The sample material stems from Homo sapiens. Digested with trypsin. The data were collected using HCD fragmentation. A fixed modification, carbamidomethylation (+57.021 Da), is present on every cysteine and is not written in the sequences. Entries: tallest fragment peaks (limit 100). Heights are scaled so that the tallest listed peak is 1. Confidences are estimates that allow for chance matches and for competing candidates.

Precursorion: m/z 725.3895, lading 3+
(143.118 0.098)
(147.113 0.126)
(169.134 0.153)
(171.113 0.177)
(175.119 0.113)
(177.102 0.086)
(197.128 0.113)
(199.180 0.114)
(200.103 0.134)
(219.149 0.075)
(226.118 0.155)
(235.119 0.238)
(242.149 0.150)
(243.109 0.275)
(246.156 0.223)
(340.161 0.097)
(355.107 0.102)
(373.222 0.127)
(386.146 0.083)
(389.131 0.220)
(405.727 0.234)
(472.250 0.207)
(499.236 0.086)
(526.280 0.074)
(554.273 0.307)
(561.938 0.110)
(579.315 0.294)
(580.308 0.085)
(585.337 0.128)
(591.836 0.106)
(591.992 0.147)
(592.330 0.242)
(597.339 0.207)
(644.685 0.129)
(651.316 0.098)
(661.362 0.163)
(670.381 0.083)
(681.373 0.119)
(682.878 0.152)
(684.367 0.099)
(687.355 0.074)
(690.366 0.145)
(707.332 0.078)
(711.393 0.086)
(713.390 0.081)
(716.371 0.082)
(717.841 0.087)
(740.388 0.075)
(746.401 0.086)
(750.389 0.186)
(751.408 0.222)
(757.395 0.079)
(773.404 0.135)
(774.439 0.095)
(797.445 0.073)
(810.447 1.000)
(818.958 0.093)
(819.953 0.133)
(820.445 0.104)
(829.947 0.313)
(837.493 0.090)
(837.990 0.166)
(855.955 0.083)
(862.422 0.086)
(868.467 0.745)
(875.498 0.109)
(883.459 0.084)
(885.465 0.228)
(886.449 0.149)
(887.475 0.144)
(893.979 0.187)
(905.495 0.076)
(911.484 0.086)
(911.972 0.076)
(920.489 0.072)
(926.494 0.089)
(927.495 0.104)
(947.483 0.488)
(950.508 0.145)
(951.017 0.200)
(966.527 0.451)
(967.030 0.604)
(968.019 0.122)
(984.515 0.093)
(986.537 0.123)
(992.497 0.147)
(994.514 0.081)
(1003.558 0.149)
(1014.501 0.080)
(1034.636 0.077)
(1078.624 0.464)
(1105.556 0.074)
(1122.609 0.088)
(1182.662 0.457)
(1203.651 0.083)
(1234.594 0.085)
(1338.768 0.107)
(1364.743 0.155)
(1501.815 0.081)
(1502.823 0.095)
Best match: (+43.01)-AQPVPHYGVPFKPQIPEAR
Match probability: 0.99
Mods: carbamylation on the N-terminus
Elemental formula: C101H152N28O26
Backbone bonds with an ion: 11 of 18
Species: Homo sapiens
Precursor neutral mass: 2173.147 Da
Order not fixed by the main ion series: A1-Q2, P5-H6, Y7-V9, P10-K12, P16-E17
Peaks accounted for: 810.447 [y(7)], 868.467 [y(15)++], 967.030 [y(17)++ isotope], 1182.662 [y(10)], 966.527 [y(17)++], 554.273 [PHYGV internal], 243.109 [b(2)], 405.727 [y(7)++], 246.156 [y(2)], 751.408 [y(13)++], 472.250 [y(4)], 661.362 [y(12)-NH3++], 992.497 [b(9)], 644.685 [y(17)+++], 585.337 [y(5)], 373.222 [PFK internal], 175.119 [y(1)], 591.836 [y(10)++], 340.161 [b(3)], 1502.823 [y(13) isotope], 713.390 [y(6)], 1501.815 [y(13)]